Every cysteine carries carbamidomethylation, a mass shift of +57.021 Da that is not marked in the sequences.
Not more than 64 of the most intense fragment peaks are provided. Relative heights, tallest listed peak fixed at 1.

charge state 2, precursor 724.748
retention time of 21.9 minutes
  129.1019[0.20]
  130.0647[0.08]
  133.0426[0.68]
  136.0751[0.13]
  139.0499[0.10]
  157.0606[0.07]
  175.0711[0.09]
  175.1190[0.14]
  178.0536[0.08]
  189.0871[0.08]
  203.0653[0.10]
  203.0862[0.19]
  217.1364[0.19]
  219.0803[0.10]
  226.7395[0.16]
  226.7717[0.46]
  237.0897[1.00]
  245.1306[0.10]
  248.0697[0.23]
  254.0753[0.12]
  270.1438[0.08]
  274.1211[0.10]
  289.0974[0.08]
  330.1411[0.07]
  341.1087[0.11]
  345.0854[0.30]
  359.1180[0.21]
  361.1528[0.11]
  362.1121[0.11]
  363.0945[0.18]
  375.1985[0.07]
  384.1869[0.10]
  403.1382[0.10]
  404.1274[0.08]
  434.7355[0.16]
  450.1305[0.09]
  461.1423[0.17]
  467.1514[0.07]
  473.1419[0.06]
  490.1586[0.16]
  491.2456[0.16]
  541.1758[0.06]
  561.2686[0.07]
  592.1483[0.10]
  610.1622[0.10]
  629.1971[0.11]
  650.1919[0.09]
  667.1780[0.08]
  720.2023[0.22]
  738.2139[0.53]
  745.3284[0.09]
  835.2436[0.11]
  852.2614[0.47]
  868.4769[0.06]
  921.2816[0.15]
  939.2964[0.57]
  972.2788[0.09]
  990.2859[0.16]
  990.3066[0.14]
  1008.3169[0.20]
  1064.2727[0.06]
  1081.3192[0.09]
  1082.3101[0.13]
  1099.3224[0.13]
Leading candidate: DSCSCGANSCIMS
Probability: 99%
Other candidates: none found
Modified residues: only the fixed ones
Molecular formula: C51H85N17O24S4
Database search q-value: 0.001
Termini: one end was not made by the enzyme
Ion assignments: 237.09 (y2), 203.07 (b2), 363.09 (b3), 450.13 (b4), 610.16 (b5), 667.18 (b6), 738.21 (b7), 852.26 (b8), 939.30 (b9), 1099.32 (b10), 219.08 (y2-18), 345.09 (b3-18), 592.15 (b5-18), 720.20 (b7-18), 835.24 (b8-17), 921.28 (b9-18), 1081.32 (b10-18), 1082.31 (b10-17), 175.07 (a2), 217.14 (int(IM-28)), 245.13 (int(IM)), 248.07 (int(SC)), 274.12 (int(CI)), 289.10 (int(CGA)), 330.14 (int(GANS)), 361.15 (int(SCI)), 362.11 (int(NSC)), 403.14 (int(CGAN)), 133.04 (C(cam) immonium)

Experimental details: Venoms from five sympatric pit viper species (Bothrocophias hyoprora, Bothrops taeniatus, Bothrops bilineatus smaragdinus, Bothrops brazili, Bothrops atrox) collected in the wild in the Amazon rainforest were compared. The aim was to see whether venom composition relates to arboreal versus terrestrial habitat or to species dispersal. Venom gland transcriptomes served as the database for shotgun proteomics of venoms pooled per species, each injected three times. Conditions of this sample: material: venom (pooled per species); extract: in-solution tryptic digest (FASP); setting: wild-caught, Amazon rainforest. The peptides result from digestion with trypsin. What were the spectra measured on? Orbitrap Exploris 480.